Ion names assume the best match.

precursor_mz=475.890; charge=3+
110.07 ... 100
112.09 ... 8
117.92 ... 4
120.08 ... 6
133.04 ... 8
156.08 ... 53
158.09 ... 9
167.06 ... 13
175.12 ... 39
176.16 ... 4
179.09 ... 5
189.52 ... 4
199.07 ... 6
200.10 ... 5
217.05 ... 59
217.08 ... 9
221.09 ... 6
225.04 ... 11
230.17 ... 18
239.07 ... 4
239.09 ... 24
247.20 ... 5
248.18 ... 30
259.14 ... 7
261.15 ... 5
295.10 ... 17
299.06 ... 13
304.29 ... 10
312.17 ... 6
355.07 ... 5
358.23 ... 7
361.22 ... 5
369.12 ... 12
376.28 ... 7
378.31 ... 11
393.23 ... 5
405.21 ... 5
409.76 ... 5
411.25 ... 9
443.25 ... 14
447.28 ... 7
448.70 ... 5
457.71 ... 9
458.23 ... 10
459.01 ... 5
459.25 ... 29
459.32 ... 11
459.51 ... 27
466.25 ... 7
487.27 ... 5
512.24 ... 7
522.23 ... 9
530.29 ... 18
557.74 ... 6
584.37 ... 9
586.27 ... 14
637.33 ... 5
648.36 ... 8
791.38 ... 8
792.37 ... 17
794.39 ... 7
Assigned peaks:
  156.08 y(1) +H
  312.17 y(3) +GV
  512.24 y(5) +EA
  393.23 b(1) +[TMT6plex]-Y
  530.29 b(2) +H
  457.71 b(5)^2 +C[Carbamidomethyl]SH
  522.23 b(6)^2 +E
  557.74 b(7)^2 +A
  586.27 b(8)^2 +G
  448.70 b(5)-18^2
  110.07 Imm-H
  133.04 Imm-C(cam)
  230.17 whole tag
Putative peptide: [TMT6plex]-YHC[Carbamidomethyl]SHEAGVH
How sure: 99%
Formula: C58[13C]4H89N18[15N]O18S
Monoisotopic mass: 1424.6458 Da
Cleavages seen: 7 of 9
Protein: Nuclear pore complex protein Nup88 (Nup88, O08658)
Protein's organism: Rattus norvegicus
Neutral mass: 1424.648 Da
Termini: one end was not made by the enzyme
Stretches of unproven order: C3-H5

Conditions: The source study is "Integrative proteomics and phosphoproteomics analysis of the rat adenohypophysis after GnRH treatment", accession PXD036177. Material from Rattus norvegicus was analysed. Sample conditions: material: adenohypophysis; multiplexed conditions: negative control and GnRH (gonadorelin) treated. Cleavage enzyme: trypsin. Fragmentation: HCD; instrument: Q Exactive HF.